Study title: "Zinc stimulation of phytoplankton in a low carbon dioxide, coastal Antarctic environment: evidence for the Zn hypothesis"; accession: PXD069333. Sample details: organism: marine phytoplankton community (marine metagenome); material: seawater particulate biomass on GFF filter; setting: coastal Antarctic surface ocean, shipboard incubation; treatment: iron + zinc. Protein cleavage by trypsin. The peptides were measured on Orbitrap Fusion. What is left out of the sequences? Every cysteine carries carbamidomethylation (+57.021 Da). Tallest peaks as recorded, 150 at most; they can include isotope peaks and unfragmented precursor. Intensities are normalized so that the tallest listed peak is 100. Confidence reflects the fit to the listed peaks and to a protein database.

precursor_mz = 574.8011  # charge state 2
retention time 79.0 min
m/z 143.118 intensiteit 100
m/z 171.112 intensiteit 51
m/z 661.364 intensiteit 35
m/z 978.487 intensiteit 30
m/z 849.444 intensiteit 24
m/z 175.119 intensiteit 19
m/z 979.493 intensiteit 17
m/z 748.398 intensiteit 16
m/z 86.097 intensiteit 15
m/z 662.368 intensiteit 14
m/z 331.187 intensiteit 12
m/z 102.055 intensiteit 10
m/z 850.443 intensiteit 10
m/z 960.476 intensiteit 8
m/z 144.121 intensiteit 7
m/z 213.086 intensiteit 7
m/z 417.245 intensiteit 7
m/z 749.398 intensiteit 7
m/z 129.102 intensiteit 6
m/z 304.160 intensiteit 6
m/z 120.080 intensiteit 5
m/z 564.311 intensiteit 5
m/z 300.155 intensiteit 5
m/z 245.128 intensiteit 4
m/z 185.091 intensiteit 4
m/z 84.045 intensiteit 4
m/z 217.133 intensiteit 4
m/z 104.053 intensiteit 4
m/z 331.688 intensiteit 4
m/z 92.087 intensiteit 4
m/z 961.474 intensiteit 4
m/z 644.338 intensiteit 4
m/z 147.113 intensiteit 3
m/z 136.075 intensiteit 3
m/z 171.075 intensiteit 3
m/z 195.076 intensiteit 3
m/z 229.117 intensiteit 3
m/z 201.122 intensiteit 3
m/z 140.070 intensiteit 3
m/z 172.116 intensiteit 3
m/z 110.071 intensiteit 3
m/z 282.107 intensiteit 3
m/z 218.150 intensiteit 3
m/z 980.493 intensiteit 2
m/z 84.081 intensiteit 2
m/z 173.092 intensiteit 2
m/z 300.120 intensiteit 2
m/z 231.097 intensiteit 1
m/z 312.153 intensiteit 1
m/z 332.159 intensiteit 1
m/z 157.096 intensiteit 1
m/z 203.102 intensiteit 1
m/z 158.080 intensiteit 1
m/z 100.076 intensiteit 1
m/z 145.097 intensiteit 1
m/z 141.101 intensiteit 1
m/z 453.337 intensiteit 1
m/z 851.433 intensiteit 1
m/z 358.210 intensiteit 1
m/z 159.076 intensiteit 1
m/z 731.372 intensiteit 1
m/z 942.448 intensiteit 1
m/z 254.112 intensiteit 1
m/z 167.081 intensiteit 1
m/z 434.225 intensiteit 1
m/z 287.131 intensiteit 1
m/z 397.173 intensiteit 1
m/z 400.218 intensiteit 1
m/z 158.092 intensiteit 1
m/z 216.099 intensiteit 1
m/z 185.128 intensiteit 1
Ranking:
1. AVETSPFIER 99%
Elemental formula: C51H81N13O17 | Calculated mass: 1147.5873 Da | Matched intensity: 89% | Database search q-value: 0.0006 | Measured neutral mass: 1147.588 Da
Peaks accounted for:
84.045	imm(E-H2O)
86.097	imm(L/I)
102.055	imm(E)
120.080	imm(F)
143.118	a2
144.121	a2 M+1
157.096	int. SP-CO
158.092	y1-NH3
167.081	int. SP-H2O
171.112	b2
172.116	b2 M+1
175.119	y1
185.091	int. SP
201.122	int. VE-CO
203.102	int. ET-CO
213.086	int. ET-H2O
217.133	int. PF-CO
229.117	int. VE
231.097	int. ET
245.128	int. PF
287.131	y2-NH3
300.155	b3
304.160	y2
331.187	y5²⁺
331.688	y5²⁺ M+1
332.159	int. SPF
358.210	int. PFI
400.218	y3-NH3
417.245	y3
564.311	y4
644.338	y5-NH3
661.364	y5
662.368	y5 M+1
731.372	y6-NH3
748.398	y6
749.398	y6 M+1
849.444	y7
850.443	y7 M+1
960.476	y8-H2O
961.474	y8-H2O M+1
978.487	y8
979.493	y8 M+1
980.493	y8 M+2